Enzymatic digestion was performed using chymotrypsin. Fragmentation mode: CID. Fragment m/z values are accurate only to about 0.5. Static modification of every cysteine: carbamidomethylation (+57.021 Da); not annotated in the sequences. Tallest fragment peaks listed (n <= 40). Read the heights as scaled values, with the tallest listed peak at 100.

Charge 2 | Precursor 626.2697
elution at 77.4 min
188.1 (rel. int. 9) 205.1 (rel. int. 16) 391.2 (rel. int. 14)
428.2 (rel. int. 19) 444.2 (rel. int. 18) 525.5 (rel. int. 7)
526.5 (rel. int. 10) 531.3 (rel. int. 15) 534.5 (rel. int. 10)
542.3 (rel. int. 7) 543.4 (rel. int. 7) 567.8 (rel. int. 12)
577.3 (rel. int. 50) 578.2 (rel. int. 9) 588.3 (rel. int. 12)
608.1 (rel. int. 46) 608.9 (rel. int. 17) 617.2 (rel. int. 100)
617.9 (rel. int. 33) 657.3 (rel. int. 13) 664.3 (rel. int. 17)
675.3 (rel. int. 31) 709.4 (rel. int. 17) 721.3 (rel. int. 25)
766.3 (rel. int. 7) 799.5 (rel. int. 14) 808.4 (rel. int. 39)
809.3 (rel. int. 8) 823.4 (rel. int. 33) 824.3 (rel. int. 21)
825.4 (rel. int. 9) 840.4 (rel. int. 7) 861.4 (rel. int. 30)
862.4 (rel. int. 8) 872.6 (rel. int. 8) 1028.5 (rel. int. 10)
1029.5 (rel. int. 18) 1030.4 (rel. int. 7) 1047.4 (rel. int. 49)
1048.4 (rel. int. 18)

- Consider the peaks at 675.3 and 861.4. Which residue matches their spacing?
  They sit 186.1 apart, and that matches tryptophan (W) (residue mass 186.1).

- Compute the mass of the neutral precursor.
  Neutral mass = 2 × (m/z − 1.00728) = 1250.525 Da.

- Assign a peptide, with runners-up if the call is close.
  VESQSGSWGEW - confident, 99%

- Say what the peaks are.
  205.1 is y1; 391.2 is y3; 577.3 is y4; 664.3 is y5; 721.3 is y6; 808.4 is y7; 444.2 is b4; 531.3 is b5; 588.3 is b6; 675.3 is b7; 861.4 is b8; 1047.4 is b10; 188.1 is y1-17; 657.3 is b7-18; 1029.5 is b10-18; 617.2 is prec-18^2; 578.2 is y4 isotope; 809.3 is y7 isotope; 862.4 is b8 isotope; 1048.4 is b10 isotope